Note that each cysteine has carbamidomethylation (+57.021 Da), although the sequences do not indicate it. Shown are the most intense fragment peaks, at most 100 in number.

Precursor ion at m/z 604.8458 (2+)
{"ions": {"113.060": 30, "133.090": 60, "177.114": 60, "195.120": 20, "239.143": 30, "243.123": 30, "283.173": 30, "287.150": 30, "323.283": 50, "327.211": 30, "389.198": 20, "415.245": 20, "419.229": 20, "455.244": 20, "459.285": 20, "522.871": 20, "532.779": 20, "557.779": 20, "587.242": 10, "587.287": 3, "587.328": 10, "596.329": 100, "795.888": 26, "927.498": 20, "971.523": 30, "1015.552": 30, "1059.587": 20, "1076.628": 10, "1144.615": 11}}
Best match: none found
Neutral mass: 1207.677 Da

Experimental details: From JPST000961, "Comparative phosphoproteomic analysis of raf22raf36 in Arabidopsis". Organism(s): Arabidopsis thaliana. The proteins were cleaved with trypsin. The instrument used was TripleTOF 5600.